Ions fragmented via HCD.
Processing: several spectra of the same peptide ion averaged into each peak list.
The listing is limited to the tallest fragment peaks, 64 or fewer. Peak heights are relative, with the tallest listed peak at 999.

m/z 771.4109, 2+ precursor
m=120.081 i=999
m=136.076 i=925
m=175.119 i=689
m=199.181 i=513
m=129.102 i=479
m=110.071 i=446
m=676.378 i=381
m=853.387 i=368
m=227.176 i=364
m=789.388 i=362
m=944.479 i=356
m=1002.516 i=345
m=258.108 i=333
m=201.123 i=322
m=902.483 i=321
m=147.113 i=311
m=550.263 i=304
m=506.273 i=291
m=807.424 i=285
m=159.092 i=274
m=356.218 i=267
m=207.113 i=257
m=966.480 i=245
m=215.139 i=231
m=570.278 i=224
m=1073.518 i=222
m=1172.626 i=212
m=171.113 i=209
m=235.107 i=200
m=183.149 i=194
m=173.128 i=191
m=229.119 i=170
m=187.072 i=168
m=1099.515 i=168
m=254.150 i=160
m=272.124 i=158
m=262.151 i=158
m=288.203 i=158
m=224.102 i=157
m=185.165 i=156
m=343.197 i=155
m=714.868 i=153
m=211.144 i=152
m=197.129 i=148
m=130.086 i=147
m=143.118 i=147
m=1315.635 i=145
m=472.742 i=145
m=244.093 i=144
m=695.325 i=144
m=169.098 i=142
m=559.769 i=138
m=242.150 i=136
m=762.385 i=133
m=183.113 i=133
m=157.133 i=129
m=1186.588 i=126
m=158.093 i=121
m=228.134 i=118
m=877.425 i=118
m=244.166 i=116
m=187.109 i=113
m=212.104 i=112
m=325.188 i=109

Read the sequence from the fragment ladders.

The neutral mass of the precursor (m/z 771.4109, 2+) is 1540.807 Da.

The y ladder begins at 19.018 (water plus a proton) and is read from the C-terminus:
y1 175.119: +156.101 = R
y2 262.151: +87.032 = S
y4 506.273: +244.122 = possibly F + P, or L/I + M (order not shown)
y6 676.378: +170.105 = possibly A + V, or G + L/I (order not shown)
y7 807.424: +131.046 = M
y8 944.479: +137.055 = H
y9 1073.518: +129.039 = E
y11 1315.635: +242.117 = possibly E + L/I, or N + Q (order not shown)
Difference between MH+ and the last y ion: 226.18 = tentatively L/I + L/I

b ladder as read from the N-terminus, with a proton (1.007) as the base:
b2 227.176: +226.169 = tentatively L/I + L/I
b3 356.218: +129.042 = E

Between the cleavages of b 356.218 and y 1073.518, by the precursor mass: 113.09 = L/I

These steps get as far as (226.169 Da)ELEHM(170.105 Da)(244.122 Da)SR, leaving the gaps open. Read L as L or I.

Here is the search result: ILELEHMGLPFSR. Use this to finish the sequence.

Gap 226.169 -> IL (226.168)
Gap 170.105 -> GL (170.106)
Gap 244.122 -> PF (244.121)
Calculated mass 1540.807 Da; observed 1540.807 Da.

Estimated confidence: firm
Ions assigned: 110.071: imm(H); 120.081: imm(F); 158.093: y1-NH3; 175.119: y1; 199.181: a2; 227.176: b2; 262.151: y2; 356.218: b3; 472.742: y8++; 506.273: y4; 676.378: y6; 714.868: y12++; 807.424: y7; 944.479: y8; 1073.518: y9; 1315.635: y11